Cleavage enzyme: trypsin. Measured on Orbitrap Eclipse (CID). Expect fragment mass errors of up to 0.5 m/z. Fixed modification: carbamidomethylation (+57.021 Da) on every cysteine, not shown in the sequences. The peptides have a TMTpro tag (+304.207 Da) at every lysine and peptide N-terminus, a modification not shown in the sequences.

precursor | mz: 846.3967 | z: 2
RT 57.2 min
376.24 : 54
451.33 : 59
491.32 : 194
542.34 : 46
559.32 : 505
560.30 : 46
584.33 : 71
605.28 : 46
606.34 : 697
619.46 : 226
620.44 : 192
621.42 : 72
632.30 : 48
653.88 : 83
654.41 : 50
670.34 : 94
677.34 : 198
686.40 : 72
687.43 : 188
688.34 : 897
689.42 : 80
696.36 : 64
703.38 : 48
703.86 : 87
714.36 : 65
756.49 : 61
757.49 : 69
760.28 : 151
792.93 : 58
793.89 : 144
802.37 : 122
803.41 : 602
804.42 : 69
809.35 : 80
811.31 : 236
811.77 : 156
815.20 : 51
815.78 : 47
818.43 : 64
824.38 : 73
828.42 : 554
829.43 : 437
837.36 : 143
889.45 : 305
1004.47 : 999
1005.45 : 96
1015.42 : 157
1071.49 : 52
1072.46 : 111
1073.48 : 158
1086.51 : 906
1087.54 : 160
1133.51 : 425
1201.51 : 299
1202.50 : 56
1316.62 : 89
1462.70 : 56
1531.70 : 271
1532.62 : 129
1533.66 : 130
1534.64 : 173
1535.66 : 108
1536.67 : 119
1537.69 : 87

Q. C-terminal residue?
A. R (arginine).

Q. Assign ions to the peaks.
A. 559.32 (y4); 688.34 (y5 +E); 803.41 (y6 +D); 1015.42 (y8 +PD); 1086.51 (y9 +A); 1201.51 (y10 +D); 1316.62 (y11 +D); 376.24 (b1 +A); 491.32 (b2 +D); 606.34 (b3 +D); 677.34 (b4 +A); 889.45 (b6 +PD); 1004.47 (b7 +D); 1133.51 (b8 +E); 542.34 (y4-NH3); 670.34 (y5-H2O); 756.49 (b5-H2O); 837.36 (precursor-H2O^2); 560.30 (y4 iso1); 689.42 (y5 iso1); 804.42 (y6 iso1); 1005.45 (b7 iso1); 1087.54 (y9 iso1); 1202.50 (y10 iso1)

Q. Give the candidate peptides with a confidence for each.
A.
* ADDAPDDEPWTR 99%

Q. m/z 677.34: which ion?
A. That's b4 at m/z 677.34, in other words the first 4 residues (ADDA), charge 1+.

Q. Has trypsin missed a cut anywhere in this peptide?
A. None present.